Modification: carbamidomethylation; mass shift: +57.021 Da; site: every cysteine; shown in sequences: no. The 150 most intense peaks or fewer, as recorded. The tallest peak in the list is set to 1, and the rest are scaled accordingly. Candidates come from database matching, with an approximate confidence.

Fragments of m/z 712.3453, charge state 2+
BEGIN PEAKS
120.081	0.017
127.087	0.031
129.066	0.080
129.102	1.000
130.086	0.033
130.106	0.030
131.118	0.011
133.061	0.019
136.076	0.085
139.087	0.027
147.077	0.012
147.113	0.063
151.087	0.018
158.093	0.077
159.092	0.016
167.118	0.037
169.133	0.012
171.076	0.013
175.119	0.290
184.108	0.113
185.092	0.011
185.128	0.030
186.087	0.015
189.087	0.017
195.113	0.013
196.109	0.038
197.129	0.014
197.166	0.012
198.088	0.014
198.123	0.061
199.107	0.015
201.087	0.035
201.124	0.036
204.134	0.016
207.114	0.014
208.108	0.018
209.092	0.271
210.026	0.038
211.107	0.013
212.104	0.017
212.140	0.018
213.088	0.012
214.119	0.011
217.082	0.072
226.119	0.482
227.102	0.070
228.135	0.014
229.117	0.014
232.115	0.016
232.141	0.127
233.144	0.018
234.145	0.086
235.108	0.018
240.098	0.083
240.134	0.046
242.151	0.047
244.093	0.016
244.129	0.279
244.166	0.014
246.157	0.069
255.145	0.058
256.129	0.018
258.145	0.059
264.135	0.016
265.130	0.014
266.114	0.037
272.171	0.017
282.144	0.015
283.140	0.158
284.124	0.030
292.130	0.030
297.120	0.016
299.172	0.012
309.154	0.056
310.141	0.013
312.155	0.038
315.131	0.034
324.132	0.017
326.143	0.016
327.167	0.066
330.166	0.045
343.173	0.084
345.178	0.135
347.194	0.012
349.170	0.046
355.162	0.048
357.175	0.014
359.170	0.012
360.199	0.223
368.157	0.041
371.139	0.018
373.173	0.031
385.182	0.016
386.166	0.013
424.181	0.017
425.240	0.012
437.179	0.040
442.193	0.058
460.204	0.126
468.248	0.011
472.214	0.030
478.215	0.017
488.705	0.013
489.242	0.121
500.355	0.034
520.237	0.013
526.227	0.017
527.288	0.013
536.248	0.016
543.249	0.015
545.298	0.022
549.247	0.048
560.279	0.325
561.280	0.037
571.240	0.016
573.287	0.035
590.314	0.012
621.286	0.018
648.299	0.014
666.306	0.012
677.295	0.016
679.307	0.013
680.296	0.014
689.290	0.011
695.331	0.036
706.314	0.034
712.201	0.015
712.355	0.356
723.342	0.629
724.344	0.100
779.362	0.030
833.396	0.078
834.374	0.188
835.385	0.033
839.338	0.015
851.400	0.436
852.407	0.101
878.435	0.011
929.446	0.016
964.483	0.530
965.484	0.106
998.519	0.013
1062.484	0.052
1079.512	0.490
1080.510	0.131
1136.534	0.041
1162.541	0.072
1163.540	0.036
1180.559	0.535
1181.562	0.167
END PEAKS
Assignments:
ion	m/z
y(1) +R	175.12
y(2) +A	246.16
y(3) +N	360.20
y(4) +E	489.24
y(5) +A	560.28
y(6) +Y	723.34
y(7) +Q	851.40
y(8) +L	964.48
y(9) +D	1079.51
y(10) +T	1180.56
b(2) +DK	244.13
b(3) +T	345.18
b(4) +D	460.20
b(5) +L	573.29
y(1)-17	158.09
y(3)-17	343.17
y(4)-17	472.21
y(5)-17	543.25
y(6)-17	706.31
y(7)-18	833.40
y(7)-17	834.37
y(9)-17	1062.48
y(10)-18	1162.54
b(2)-18	226.12
b(2)-17	227.10
b(3)-18	327.17
b(4)-18	442.19
int NA	186.09
int TD-28	189.09
int AE	201.09
int DL-28	201.12
int YA-28	207.11
int TD	217.08
int DL	229.12
int YA	235.11
int LQ	242.15
int EN	244.09
int QY-28	264.14
int QY	292.13
int AEN-18	297.12
int TDL-18	312.16
int AEN	315.13
int TDL	330.17
int DLQ	357.18
int AENA	386.17
int DLQY	520.24
imm Y	136.08
y(5)+i	561.28
y(6)+i	724.34
y(7)-17+i	835.39
y(7)+i	852.41
y(8)+i	965.48
y(9)+i	1080.51
y(10)-18+i	1163.54
y(10)+i	1181.56
Ranking: {"DKTDLQYAENAR": "99%"}
Modifications: none | Formula: C59H94N18O23 | Intensity explained: 62% | Bond coverage: 10 of 11 | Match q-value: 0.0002 | Protein's organism: Treponema denticola | Neutral mass: 1422.676 Da

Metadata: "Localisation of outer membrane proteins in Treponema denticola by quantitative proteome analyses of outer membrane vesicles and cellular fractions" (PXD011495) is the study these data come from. This sample is of Treponema denticola ATCC 35405 origin. Sample details: strain: ATCC 35405. Proteins were subjected to digestion with trypsin. Instrument: Q Exactive.